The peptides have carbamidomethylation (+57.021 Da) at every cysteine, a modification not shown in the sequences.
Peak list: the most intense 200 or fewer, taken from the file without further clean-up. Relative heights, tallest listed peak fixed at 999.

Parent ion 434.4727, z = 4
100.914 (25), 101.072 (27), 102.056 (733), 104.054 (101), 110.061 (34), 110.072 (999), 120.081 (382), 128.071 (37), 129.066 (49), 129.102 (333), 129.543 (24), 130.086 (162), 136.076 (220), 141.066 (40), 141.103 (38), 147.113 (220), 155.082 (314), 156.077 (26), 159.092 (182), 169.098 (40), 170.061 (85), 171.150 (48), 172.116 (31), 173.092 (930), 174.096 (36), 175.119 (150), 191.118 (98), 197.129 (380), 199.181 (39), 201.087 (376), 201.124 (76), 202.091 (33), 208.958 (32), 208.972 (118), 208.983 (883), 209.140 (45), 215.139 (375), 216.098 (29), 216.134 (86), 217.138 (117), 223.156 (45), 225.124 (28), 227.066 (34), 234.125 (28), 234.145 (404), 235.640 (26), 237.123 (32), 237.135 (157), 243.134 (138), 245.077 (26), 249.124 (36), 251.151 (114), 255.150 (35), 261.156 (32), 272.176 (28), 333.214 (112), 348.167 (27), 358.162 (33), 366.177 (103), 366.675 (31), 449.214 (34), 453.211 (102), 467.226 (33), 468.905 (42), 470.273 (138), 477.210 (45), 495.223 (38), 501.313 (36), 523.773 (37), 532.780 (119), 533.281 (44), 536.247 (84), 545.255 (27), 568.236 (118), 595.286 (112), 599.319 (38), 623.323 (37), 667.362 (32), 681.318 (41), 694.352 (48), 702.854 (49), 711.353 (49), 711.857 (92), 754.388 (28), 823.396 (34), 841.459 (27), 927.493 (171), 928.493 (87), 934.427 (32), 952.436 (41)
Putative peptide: AELEDLHSQLEHVSK
Match confidence: confident, 99%
Calculated mass: 1733.8584 Da
Bond coverage: 9 of 14
Neutral mass: 1733.862 Da
What each peak is: 101.072 Q immonium | 102.056 E immonium | 110.072 H immonium | 129.102 y1-H2O+ | 130.086 y1-NH3+ | 147.113 y1+ | 173.092 a2+ | 174.096 a2+ isotope | 201.087 b2+ | 202.091 b2+ isotope | 216.134 y2-H2O+ | 234.145 y2+ | 235.640 y4++ | 333.214 y3+ | 358.162 int. LED | 366.177 int. DLH | 453.211 int. DLHS | 470.273 y4+ | 495.223 int. EDLH | 523.773 y9-H2O++ | 532.780 y9++ | 533.281 y9++ isotope | 599.319 y5+ | 711.353 y12++ | 927.493 y8+ | 928.493 y8+ isotope

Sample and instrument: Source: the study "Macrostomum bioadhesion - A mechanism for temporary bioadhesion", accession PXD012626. Sample: Macrostomum lignano. Cleavage enzyme: trypsin. Setup: Q Exactive, HCD.